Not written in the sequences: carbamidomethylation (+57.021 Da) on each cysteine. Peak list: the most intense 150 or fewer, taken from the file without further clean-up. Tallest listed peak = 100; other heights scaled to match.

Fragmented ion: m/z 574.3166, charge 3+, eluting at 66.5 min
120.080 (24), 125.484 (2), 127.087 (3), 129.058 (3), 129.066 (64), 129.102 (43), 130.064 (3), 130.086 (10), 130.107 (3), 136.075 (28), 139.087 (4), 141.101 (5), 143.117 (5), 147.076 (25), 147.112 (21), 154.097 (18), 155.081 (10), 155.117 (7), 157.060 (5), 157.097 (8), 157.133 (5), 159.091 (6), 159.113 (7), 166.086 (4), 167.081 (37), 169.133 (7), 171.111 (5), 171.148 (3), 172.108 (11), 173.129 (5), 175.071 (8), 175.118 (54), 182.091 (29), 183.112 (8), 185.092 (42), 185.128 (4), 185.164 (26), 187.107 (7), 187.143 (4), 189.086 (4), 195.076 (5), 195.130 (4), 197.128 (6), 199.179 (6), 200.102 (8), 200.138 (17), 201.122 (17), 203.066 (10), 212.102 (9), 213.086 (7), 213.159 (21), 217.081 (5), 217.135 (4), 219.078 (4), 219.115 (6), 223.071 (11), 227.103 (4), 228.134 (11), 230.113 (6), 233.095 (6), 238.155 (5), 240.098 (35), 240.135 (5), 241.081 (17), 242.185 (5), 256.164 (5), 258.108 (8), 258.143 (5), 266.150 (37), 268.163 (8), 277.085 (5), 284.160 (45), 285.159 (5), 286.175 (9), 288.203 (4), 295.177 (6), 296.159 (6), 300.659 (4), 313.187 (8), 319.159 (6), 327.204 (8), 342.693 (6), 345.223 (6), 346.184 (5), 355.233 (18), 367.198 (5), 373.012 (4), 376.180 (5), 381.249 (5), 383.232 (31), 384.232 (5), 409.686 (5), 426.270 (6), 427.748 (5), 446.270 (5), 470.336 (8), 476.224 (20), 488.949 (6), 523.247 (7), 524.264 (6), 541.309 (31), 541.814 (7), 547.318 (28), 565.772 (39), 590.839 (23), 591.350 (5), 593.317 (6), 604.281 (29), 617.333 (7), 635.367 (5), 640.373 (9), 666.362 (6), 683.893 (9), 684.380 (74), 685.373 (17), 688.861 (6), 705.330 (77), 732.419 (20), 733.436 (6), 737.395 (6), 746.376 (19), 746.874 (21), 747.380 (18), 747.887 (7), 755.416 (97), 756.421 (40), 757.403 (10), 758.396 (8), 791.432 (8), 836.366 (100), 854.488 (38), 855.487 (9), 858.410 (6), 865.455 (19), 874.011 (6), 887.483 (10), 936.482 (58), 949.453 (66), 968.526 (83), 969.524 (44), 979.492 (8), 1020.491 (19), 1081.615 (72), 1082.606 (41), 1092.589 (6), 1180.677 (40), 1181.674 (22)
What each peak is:
| m/z | ion |
|---|---|
| 175.118 | y(1) |
| 345.223 | y(3) |
| 446.270 | y(4) |
| 547.318 | y(5) |
| 684.380 | y(6) |
| 342.693 | y(6)(2+) |
| 755.416 | y(7) |
| 854.488 | y(8) |
| 427.748 | y(8)(2+) |
| 968.526 | y(9) |
| 1081.615 | y(10) |
| 541.309 | y(10)(2+) |
| 1180.677 | y(11) |
| 590.839 | y(11)(2+) |
| 640.373 | y(12)(2+) |
| 683.893 | y(13)(2+) |
| 732.419 | y(14)(2+) |
| 258.108 | b(2) |
| 688.861 | b(13)(2+) |
| 666.362 | y(6)-18 |
| 240.098 | b(2)-18 |
| 241.081 | b(2)-17 |
| 523.247 | b(5)-18 |
| 230.113 | a(2) |
| 266.150 | int PSV-18 |
| 268.163 | int SVV-18 |
| 284.160 | int PSV |
| 286.175 | int SVV |
| 327.204 | int VLN |
| 426.270 | int VVLN |
| 541.814 | y(10)(2+) 13C |
| 756.421 | y(7) 13C |
| 855.487 | y(8) 13C |
| 969.524 | y(9) 13C |
| 1181.674 | y(11) 13C |
Candidates, best first: {"EQPSVVLNVAHTTAVR": "99%"}
Modified residues: none
Chemical formula: C74H125N23O24
Precursor error: +0.7 ppm
Share of listed intensity explained: 38%
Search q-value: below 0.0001
Protein: lysophospholipase (MEDL_19568, A0A8S3REG6)
Residues: 52-67
Order not shown by the fragments: E1-Q2, A14-V15

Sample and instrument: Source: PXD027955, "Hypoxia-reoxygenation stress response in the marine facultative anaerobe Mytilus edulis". Sample species: Mytilus edulis. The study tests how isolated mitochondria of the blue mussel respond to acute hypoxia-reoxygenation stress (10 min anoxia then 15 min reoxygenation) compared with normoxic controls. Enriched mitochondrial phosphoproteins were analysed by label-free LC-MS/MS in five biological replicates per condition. Recorded for this sample: material: digestive gland mitochondria; extract: phosphoprotein enrichment; treatment: normoxic control. Protease: trypsin. Data acquired on Q Exactive.